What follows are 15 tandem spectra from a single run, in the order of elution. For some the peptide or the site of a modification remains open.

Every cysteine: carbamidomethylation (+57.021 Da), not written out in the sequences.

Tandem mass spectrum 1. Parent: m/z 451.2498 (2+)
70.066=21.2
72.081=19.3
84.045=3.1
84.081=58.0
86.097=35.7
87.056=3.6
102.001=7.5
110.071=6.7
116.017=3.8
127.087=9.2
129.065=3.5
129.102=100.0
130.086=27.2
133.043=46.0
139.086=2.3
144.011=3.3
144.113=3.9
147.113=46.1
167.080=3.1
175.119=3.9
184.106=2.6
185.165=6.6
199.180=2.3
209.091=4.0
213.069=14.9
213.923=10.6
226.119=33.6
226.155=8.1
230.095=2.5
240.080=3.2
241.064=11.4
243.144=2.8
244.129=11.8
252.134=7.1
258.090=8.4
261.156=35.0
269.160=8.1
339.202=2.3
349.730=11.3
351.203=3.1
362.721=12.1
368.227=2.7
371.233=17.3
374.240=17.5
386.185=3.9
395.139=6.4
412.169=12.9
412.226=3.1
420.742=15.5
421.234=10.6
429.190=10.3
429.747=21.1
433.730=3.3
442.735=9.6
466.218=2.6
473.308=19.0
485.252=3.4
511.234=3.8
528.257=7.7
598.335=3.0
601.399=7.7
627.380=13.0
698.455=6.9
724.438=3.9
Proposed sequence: CPK(+43.01)VLNK
Confidence: 80%
Close rivals: (+43.01)-CPKVLNK (10%)
The fragments leave the site open.
Precursor neutral mass: 900.485 Da
Assigned peaks (first sequence):
147.113  y1
261.156  y2
374.240  y3
473.308  y4
371.233  y6 2+
258.090  b2
429.190  b3
528.257  b4
129.102  y1-H2O
130.086  y1-NH3
243.144  y2-H2O
244.129  y2-NH3
627.380  y5-NH3
724.438  y6-NH3
362.721  y6-NH3 2+
240.080  b2-H2O
412.169  b3-NH3
511.234  b4-NH3
133.043  a1
230.095  a2
442.735  parent-NH3 2+
269.160  int PK(+43.01)
368.227  int PK(+43.01)V
70.066  immonium P
72.081  immonium V
84.081  immonium K-NH3
86.097  immonium L/I
87.056  immonium N

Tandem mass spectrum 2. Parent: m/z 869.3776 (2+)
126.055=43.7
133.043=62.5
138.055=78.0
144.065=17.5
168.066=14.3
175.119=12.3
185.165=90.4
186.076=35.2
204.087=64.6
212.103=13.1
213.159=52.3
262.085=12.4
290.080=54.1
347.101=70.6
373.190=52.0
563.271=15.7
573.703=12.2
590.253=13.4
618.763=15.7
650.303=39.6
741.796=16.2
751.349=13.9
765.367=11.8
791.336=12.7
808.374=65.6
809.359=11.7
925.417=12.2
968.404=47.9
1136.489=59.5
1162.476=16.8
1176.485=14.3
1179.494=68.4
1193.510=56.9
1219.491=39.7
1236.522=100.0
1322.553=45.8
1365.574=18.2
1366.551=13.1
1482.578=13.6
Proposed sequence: VICEGPNCGTSGCK(+43.01)R
Confidence: 90%
Calculated monoisotopic mass: 1736.7393 Da | Precursor mass error: +0.8 ppm | Precursor neutral mass: 1736.741 Da
Assigned peaks:
175.119  y1
563.271  y4
650.303  y5
751.349  y6
808.374  y7
968.404  y8
1179.494  y10
590.253  y10 2+
1236.522  y11
618.763  y11 2+
1365.574  y12
213.159  b2
373.190  b3
1162.476  y10-NH3
1219.491  y11-NH3
185.165  a2
212.103  int PN
262.085  int CE-CO
290.080  int CE
347.101  int CEG
133.043  immonium C(cam)

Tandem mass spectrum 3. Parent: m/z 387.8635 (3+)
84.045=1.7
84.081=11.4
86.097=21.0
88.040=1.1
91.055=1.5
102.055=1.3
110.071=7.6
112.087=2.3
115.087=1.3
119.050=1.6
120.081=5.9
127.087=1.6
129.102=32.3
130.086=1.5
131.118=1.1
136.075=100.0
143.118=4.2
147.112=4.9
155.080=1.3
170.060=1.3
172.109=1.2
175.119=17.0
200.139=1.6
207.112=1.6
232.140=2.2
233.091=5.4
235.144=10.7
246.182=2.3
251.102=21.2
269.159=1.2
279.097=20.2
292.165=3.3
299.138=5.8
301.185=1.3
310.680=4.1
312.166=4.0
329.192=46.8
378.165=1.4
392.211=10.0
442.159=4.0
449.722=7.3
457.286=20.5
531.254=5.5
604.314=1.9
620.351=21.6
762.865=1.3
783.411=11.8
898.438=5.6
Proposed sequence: YDVYLLSCK via the M+1 peak
Confidence: 80%
Precursor neutral mass: 1160.569 Da (M+1 peak)
Assigned peaks:
147.112  y1
620.351  y5
310.680  y5 2+
783.411  y6
392.211  y6 2+
279.097  b2
378.165  b3
129.102  y1-H2O
130.086  y1-NH3
251.102  a2
84.081  immonium K-NH3
86.097  immonium L/I
88.040  immonium D
136.075  immonium Y

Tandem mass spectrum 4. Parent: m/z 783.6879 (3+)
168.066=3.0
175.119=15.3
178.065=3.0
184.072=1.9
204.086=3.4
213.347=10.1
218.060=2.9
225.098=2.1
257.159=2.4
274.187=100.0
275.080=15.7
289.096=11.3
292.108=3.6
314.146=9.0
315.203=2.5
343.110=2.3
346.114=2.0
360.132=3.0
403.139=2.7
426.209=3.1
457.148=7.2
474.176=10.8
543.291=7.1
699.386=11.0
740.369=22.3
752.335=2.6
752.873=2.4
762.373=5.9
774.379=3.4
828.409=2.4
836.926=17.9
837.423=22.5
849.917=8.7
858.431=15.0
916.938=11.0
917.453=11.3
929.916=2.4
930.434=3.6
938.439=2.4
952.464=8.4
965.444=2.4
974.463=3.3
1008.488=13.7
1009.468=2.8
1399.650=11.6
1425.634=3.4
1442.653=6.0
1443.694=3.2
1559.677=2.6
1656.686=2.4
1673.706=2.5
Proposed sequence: GGCQACPASTYK(+43.01)PNDRPGDVR
Confidence: 40%
Precursor neutral mass: 2348.042 Da
Assigned peaks:
175.119  y1
274.187  y2
543.291  y5
699.386  y6
774.379  y13 2+
858.431  y15 2+
938.439  y16 2+
275.080  b3
403.139  b4
474.176  b5
257.159  y2-NH3
1008.488  y9-NH3
1443.694  y12-NH3
849.917  y15-NH3 2+
929.916  y16-NH3 2+
965.444  y17-NH3 2+
457.148  b5-NH3
218.060  int GC
289.096  int CQ
360.132  int CQA
426.209  int DRPG

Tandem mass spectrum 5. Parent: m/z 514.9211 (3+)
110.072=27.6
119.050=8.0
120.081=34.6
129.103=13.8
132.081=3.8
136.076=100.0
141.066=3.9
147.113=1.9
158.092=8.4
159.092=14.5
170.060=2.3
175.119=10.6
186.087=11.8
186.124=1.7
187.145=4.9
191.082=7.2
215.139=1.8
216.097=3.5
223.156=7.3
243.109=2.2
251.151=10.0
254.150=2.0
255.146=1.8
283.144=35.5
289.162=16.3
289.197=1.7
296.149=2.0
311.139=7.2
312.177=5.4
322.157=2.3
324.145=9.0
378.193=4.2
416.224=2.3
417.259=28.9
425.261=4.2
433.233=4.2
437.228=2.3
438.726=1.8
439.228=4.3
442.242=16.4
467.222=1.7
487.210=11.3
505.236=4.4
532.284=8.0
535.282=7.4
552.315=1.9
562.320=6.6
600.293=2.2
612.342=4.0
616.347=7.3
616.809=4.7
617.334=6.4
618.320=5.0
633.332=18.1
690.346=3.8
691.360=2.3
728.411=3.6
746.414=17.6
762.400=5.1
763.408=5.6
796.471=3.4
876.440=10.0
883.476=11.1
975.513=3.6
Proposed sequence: YFYWHLTN(+0.98)NRK
Confidence: 98%
Calculated monoisotopic mass: 1541.7415 Da | Precursor mass error: -0.0 ppm | Precursor neutral mass: 1541.741 Da
Assigned peaks:
147.113  y1
417.259  y3
532.284  y4
633.332  y5
746.414  y6
883.476  y7
442.242  y7 2+
535.282  y8 2+
616.809  y9 2+
690.346  y10 2+
311.139  b2
129.103  y1-H2O
728.411  y6-H2O
433.233  y7-H2O 2+
283.144  a2
187.145  int LT-CO
215.139  int LT
223.156  int HL-CO
251.151  int HL
296.149  int WH-CO
324.145  int WH
437.228  int WHL
467.222  int HLTN(+0.98)
487.210  int YWH
600.293  int YWHL
110.072  immonium H
120.081  immonium F
136.076  immonium Y
159.092  immonium W

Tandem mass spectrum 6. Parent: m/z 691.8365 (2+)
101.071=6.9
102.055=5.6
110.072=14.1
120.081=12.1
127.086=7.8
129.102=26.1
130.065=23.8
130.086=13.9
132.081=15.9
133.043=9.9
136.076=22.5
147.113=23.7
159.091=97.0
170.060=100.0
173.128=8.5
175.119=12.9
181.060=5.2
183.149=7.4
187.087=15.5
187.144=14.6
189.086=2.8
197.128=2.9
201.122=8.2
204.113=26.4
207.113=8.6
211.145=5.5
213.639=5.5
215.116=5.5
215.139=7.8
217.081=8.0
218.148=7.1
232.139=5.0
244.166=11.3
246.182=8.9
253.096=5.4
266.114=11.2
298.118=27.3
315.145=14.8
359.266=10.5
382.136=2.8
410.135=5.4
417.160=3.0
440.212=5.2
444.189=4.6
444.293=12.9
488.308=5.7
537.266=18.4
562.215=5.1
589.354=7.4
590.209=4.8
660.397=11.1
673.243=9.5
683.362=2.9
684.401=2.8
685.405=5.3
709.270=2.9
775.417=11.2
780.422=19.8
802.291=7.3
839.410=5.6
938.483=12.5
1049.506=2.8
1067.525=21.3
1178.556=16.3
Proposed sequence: WQEYDATELVK via the M+1 peak
Confidence: 99%
Calculated monoisotopic mass: 1380.6561 Da | Precursor neutral mass: 1381.658 Da (M+1 peak)
Assigned peaks:
147.113  y1
246.182  y2
359.266  y3
488.308  y4
589.354  y5
660.397  y6
775.417  y7
938.483  y8
1067.525  y9
315.145  b2
444.189  b3
129.102  y1-H2O
130.086  y1-NH3
1049.506  y9-H2O
1178.556  y10-NH3
298.118  b2-NH3
417.160  int DATE
101.071  immonium Q
102.055  immonium E
136.076  immonium Y
159.091  immonium W

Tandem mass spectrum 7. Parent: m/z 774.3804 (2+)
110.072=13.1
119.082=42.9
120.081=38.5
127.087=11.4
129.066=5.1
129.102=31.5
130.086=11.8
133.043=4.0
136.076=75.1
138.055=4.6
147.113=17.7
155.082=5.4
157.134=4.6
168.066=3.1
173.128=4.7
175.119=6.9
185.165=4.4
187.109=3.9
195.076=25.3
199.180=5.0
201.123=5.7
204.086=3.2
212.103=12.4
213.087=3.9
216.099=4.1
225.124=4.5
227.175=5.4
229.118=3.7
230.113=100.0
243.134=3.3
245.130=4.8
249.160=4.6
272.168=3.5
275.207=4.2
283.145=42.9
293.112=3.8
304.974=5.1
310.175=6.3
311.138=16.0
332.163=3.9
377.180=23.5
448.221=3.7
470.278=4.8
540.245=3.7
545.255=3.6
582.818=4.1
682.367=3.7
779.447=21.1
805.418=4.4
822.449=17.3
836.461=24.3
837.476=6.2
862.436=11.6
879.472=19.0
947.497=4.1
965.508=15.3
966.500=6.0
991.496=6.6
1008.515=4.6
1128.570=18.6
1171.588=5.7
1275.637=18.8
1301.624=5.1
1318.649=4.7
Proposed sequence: TQFYEGPPFK(+43.01)YK
Confidence: 85%
Calculated monoisotopic mass: 1546.7456 Da | Precursor mass error: +0.4 ppm | Precursor neutral mass: 1546.746 Da
Assigned peaks:
147.113  y1
310.175  y2
822.449  y6
879.472  y7
1008.515  y8
1171.588  y9
1318.649  y10
230.113  b2
377.180  b3
540.245  b4
129.102  y1-H2O
130.086  y1-NH3
805.418  y6-NH3
862.436  y7-NH3
991.496  y8-NH3
1301.624  y10-NH3
212.103  b2-H2O
213.087  b2-NH3
127.087  int GP-CO
155.082  int GP
245.130  int PF
283.145  int FY-CO
293.112  int YE
311.138  int FY
120.081  immonium F
136.076  immonium Y

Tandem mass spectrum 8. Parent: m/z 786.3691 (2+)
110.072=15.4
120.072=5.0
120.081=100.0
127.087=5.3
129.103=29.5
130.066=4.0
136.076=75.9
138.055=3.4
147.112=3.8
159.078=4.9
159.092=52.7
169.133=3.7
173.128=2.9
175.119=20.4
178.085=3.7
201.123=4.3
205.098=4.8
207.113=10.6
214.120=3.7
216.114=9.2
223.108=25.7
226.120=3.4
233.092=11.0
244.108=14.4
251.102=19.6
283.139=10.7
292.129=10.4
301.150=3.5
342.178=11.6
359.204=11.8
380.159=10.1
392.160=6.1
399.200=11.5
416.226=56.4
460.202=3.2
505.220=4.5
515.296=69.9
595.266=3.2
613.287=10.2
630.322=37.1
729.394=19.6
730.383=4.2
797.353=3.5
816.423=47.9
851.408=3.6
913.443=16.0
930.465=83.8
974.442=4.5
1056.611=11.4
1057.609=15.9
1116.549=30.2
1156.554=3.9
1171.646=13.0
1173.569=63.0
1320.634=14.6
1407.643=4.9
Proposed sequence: YSFGWNSVDVGPSR via the M+1 peak
Confidence: 99%
Calculated monoisotopic mass: 1569.7212 Da | Precursor neutral mass: 1570.724 Da (M+1 peak)
Assigned peaks:
175.119  y1
359.204  y3
416.226  y4
515.296  y5
630.322  y6
729.394  y7
816.423  y8
930.465  y9
1116.549  y10
1173.569  y11
1320.634  y12
251.102  b2
342.178  y3-NH3
399.200  y4-NH3
913.443  y9-NH3
233.092  b2-H2O
380.159  b3-H2O
223.108  a2
205.098  int FG
216.114  int GW-CO
244.108  int GW
283.139  int NSV-H2O
292.129  int SFG
301.150  int NSV
505.220  int FGWN
120.081  immonium F
136.076  immonium Y
159.092  immonium W

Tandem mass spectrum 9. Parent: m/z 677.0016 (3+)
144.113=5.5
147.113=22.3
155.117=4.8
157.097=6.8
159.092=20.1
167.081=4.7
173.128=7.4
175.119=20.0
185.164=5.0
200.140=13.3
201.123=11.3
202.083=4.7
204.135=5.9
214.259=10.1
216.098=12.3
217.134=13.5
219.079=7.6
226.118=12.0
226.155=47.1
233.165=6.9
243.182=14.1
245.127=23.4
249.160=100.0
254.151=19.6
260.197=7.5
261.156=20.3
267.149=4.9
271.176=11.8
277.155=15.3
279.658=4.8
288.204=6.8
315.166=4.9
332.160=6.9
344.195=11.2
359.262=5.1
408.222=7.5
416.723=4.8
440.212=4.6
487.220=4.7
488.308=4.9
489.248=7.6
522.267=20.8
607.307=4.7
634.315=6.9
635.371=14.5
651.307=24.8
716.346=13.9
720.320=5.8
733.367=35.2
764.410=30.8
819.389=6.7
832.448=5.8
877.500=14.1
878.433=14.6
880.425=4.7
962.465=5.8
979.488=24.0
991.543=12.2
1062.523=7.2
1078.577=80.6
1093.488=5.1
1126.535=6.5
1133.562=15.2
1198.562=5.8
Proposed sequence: (+43.01)-KVMSPFVAM(+15.99)TNIENFNK
Confidence: 65%
Close rivals: K(+43.01)VMSPFVAM(+15.99)TNIENFNK (25%)
The fragments leave the site open.
Precursor neutral mass: 2027.983 Da
Assigned peaks (first sequence):
147.113  y1
261.156  y2
408.222  y3
522.267  y4
651.307  y5
878.433  y7
979.488  y8
1126.535  y9
271.176  b2
489.248  b4
245.127  b4 2+
733.367  b6
832.448  b7
416.723  b7 2+
962.465  y8-NH3
1062.523  y9-CH4SO
254.151  b2-NH3
716.346  b6-NH3
1133.562  b10-H2O
144.113  a1
243.182  a2
332.160  int SPF
344.195  int PFV

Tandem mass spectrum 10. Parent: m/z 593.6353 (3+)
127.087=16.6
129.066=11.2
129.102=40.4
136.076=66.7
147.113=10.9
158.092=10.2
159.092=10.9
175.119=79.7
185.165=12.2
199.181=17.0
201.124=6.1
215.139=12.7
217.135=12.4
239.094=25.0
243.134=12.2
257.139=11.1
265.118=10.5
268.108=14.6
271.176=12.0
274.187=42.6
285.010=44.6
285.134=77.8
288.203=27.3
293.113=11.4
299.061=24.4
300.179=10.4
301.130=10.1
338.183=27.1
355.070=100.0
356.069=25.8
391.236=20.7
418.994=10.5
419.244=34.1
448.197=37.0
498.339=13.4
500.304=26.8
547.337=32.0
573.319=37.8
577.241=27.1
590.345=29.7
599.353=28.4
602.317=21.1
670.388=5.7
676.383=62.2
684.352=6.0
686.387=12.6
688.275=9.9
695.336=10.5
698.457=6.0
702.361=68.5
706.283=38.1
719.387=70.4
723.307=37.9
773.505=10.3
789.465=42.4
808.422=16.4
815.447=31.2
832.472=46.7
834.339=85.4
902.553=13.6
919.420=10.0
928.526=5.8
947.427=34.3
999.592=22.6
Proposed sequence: FHYEEQLLEK(+43.01)MIR
Confidence: 90%
Calculated monoisotopic mass: 1777.8821 Da | Precursor mass error: +1.1 ppm | Precursor neutral mass: 1777.884 Da
Assigned peaks:
175.119  y1
288.203  y2
419.244  y3
590.345  y4
719.387  y5
832.472  y6
285.134  b2
448.197  b3
577.241  b4
706.283  b5
834.339  b6
947.427  b7
158.092  y1-NH3
271.176  y2-NH3
573.319  y4-NH3
702.361  y5-NH3
815.447  y6-NH3
928.526  y7-NH3
688.275  b5-H2O
257.139  a2
215.139  int LE-CO
243.134  int LE
265.118  int YE-CO
293.113  int YE
301.130  int HY
136.076  immonium Y

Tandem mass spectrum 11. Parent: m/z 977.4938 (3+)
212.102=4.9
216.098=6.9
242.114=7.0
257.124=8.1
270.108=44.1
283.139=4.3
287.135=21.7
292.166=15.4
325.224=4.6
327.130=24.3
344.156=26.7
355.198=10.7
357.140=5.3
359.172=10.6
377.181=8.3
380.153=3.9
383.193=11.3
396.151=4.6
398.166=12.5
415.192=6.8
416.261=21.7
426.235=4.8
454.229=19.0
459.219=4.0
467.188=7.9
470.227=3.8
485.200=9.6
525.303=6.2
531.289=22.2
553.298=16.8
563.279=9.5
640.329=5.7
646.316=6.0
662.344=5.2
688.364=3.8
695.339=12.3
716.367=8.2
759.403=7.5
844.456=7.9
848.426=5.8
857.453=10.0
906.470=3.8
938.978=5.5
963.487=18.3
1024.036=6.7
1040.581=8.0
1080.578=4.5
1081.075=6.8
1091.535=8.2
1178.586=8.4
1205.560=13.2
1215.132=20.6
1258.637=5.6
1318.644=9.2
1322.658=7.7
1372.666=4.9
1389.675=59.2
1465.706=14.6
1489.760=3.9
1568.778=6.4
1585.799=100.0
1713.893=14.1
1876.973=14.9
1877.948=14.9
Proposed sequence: DK(+43.01)GASPGDIAVYKPVPNSQGFLDDLQR
Confidence: 90%
Calculated monoisotopic mass: 2929.4570 Da | Precursor mass error: +0.9 ppm | Precursor neutral mass: 2929.460 Da
Assigned peaks:
416.261  y3
531.289  y4
646.316  y5
759.403  y6
906.470  y7
963.487  y8
1091.535  y9
1178.586  y10
1389.675  y12
695.339  y12 2+
1585.799  y14
1713.893  y15
857.453  y15 2+
1876.973  y16
938.978  y16 2+
1024.036  y18 2+
1080.578  y19 2+
1215.132  y22 2+
1258.637  y23 2+
1322.658  y25 2+
287.135  b2
344.156  b3
415.192  b4
1372.666  y12-NH3
1568.778  y14-NH3
270.108  b2-NH3
327.130  b3-NH3
398.166  b4-NH3
485.200  b5-NH3
212.102  int PN
216.098  int SQ
242.114  int SPG
292.166  int YK
325.224  int KPV
357.140  int SPGD
383.193  int PGDI
454.229  int PGDIA
553.298  int PGDIAV
1081.075  y19 2+ iso1

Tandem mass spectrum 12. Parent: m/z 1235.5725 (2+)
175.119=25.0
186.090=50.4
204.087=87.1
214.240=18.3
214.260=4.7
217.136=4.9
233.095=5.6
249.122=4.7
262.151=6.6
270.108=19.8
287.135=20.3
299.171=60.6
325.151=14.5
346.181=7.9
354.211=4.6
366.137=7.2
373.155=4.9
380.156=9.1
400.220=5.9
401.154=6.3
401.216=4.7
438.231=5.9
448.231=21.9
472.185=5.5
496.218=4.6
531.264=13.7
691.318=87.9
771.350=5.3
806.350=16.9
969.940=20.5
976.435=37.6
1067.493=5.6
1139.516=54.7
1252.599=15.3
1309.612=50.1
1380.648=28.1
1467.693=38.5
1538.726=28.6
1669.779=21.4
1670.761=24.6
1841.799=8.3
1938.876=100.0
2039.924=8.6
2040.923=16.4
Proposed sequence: GQLMTPGDMASAGIYGLDGGEWSR via the M+1 peak
Confidence: 90%
Calculated monoisotopic mass: 2468.1100 Da | Precursor neutral mass: 2469.130 Da (M+1 peak)
Assigned peaks:
175.119  y1
262.151  y2
448.231  y3
691.318  y6
806.350  y7
976.435  y9
1139.516  y10
1252.599  y11
1309.612  y12
1380.648  y13
1467.693  y14
1538.726  y15
1669.779  y16
1841.799  y18
1938.876  y19
969.940  y19 2+
2039.924  y20
186.090  b2
299.171  b3
531.264  b5
233.095  int MT
270.108  int PGD
287.135  int ASAG
346.181  int LMT
472.185  int PGDMA
2040.923  y20 iso1

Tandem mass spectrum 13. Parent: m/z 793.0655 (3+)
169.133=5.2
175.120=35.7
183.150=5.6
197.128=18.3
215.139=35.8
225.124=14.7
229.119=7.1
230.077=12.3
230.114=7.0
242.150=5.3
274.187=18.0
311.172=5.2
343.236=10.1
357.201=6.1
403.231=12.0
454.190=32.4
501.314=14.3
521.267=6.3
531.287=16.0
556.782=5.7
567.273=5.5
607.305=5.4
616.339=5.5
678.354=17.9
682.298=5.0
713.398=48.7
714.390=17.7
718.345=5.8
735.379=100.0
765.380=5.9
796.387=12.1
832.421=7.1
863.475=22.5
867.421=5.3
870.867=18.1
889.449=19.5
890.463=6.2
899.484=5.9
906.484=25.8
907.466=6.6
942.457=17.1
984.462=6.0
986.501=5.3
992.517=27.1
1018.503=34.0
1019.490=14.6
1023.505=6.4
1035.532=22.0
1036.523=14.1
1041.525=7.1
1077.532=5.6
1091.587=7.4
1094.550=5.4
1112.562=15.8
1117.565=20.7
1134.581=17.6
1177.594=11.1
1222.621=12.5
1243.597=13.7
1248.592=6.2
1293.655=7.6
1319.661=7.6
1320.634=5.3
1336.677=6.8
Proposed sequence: ELGGDLQTQVAMVEK(+43.01)GFQEVR
Confidence: 90%
Calculated monoisotopic mass: 2376.1744 Da | Precursor mass error: +0.1 ppm | Precursor neutral mass: 2376.175 Da
Assigned peaks:
175.120  y1
274.187  y2
403.231  y3
531.287  y4
678.354  y5
735.379  y6
906.484  y7
1035.532  y8
1134.581  y9
1336.677  y11
942.457  b9
1041.525  b10
1112.562  b11
1243.597  b12
718.345  y6-NH3
889.449  y7-NH3
1018.503  y8-NH3
1117.565  y9-NH3
1248.592  y10-NH3
1319.661  y11-NH3
225.124  b2-H2O
454.190  b5-H2O
567.273  b6-H2O
796.387  b8-H2O
1023.505  b10-H2O
1094.550  b11-H2O
215.139  a2
229.119  int DL
230.077  int GGD
230.114  int QT
242.150  int LQ

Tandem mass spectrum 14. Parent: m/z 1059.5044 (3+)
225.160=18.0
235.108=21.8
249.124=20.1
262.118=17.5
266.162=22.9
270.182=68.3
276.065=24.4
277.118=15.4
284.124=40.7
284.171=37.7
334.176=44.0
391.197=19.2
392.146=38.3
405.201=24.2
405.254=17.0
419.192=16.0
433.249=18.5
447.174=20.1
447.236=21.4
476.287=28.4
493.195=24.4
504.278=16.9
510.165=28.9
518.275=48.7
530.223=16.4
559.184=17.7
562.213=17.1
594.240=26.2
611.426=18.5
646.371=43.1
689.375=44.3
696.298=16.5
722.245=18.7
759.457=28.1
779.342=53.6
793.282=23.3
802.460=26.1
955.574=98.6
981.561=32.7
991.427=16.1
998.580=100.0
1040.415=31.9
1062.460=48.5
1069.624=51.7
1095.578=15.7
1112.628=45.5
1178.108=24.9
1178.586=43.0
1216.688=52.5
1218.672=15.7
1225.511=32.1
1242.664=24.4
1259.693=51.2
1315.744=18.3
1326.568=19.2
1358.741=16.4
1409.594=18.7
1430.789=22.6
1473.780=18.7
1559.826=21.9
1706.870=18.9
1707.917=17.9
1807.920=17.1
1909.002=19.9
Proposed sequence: unidentified
Precursor neutral mass: 3175.491 Da

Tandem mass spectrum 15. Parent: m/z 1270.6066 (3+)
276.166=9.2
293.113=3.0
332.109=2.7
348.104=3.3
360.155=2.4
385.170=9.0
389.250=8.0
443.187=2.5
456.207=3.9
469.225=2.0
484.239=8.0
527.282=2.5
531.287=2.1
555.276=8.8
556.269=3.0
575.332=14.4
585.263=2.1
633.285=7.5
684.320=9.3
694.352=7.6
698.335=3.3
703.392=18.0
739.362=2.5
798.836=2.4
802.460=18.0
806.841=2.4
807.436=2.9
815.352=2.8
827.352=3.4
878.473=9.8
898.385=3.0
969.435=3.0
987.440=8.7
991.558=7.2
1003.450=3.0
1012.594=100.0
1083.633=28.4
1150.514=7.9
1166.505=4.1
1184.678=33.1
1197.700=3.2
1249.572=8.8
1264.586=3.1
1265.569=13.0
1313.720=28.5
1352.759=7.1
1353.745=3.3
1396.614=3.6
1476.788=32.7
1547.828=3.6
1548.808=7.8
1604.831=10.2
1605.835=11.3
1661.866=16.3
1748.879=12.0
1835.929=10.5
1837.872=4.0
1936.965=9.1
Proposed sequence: APSAEIEM(+15.99)TAYVMMSMLTSSGGAYETAPIVQWLTR via the M+1 peak
Confidence: 50%
Close rivals: APSAEIEMTAYVM(+15.99)MSMLTSSGGAYETAPIVQWLTR via the M+1 peak (20%); APSAEIEMTAYVMM(+15.99)SMLTSSGGAYETAPIVQWLTR via the M+1 peak (15%); APSAEIEMTAYVMMSM(+15.99)LTSSGGAYETAPIVQWLTR via the M+1 peak (15%)
The fragments leave the site open.
Precursor neutral mass: 3808.798 Da (M+1 peak)
Assigned peaks (first sequence):
276.166  y2
389.250  y3
575.332  y4
703.392  y5
802.460  y6
1012.594  y8
1083.633  y9
1184.678  y10
1313.720  y11
1476.788  y12
1547.828  y13
1604.831  y14
1661.866  y15
1748.879  y16
1835.929  y17
1936.965  y18
456.207  b5
698.335  b7
827.352  b8-H2O
1264.586  parent-NH3 3+
293.113  int YE
385.170  int PSAE
1605.835  y14 iso1

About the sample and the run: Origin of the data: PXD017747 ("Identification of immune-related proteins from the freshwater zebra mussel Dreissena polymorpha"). Sampled organism(s): Dreissena polymorpha. Digestion: trypsin. The spectra were recorded on Q Exactive HF.